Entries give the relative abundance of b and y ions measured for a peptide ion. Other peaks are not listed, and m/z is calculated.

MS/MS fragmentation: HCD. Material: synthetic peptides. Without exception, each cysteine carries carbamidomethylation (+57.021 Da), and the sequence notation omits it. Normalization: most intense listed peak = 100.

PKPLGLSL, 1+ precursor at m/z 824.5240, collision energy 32
219.134	8	y2
226.155	15	b2
323.208	1	b3
389.239	3	y4
436.292	5	b4
493.313	4	b5
502.324	3	y5
599.376	100	y6
606.397	19	b6
693.429	9	b7
727.471	11	y7

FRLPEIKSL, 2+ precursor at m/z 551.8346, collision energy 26
132.102	4	y1
219.134	28	y2
304.177	3	b2
322.182	1	b5++
347.229	15	y3
417.261	4	b3
442.771	19	b7++
460.313	9	y4
486.287	55	b8++
643.356	45	b5
686.408	3	y6
756.440	100	b6
799.492	3	y7
884.535	47	b7
971.567	2	b8

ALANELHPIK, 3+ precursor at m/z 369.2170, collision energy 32
147.113	47	y1
185.128	31	b2
247.658	3	y4++
256.166	2	b3
260.197	15	y2
304.200	2	y5++
357.250	100	y3
368.721	1	y6++
425.743	7	y7++
461.261	6	y8++
494.309	22	y4
607.393	17	y5
736.435	22	y6
850.478	13	y7
921.515	3	y8